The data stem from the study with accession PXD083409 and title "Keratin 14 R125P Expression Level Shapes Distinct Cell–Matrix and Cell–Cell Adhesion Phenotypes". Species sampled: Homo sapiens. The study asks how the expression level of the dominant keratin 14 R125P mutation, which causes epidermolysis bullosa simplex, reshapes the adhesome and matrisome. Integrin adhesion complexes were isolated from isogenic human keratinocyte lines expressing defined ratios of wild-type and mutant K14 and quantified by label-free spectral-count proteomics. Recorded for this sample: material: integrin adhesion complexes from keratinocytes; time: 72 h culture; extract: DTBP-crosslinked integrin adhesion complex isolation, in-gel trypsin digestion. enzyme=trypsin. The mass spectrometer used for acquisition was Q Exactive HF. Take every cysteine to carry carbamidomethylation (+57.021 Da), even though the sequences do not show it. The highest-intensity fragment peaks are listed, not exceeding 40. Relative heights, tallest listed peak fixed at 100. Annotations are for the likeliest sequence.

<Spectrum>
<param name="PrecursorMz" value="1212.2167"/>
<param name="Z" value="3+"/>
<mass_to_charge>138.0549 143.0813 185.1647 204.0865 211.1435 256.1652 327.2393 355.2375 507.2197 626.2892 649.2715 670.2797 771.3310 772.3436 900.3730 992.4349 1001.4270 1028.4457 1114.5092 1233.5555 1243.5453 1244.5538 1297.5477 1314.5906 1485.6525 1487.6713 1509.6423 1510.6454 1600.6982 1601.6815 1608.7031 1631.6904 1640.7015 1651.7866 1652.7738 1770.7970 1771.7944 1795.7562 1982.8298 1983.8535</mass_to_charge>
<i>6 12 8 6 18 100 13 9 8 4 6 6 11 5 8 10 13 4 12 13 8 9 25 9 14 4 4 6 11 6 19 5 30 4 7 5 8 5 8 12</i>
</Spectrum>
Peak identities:
  507.22 y4
  670.28 y5 +Y
  771.33 y6 +T
  900.37 y7 +E
  1001.43 y8 +T
  1114.51 y9 +L
  1243.55 y10 +E
  1314.59 y11 +A
  1485.65 y13 +GN
  1600.70 y14 +D
  1770.80 y16 +GL
  1982.83 y18 +PD
  143.08 b2 +AA
  256.17 b3 +L
  355.24 b4 +V
  1651.79 b16
  1297.55 y11-NH3
  649.27 y11-NH3 2+
  1631.69 y30-NH3 2+
  327.24 a4
  626.29 int. PNEER
  1244.55 y10 13C
  1771.79 y16 13C
Hits:
  AALVPNEERPM[+15.9949]GTGPDPDGLDGNAELTETYCAEK at M+1 [unlikely]
  AALVPNEERPM[+15.9949]GTGPDPDGLDGN[+0.9840]AELTETYCAEK [unlikely]
  AALVPN[+0.9840]EERPM[+15.9949]GTGPDPDGLDGNAELTETYCAEK [unlikely]
Precursor neutral mass: 3633.628 Da (M+1 peak)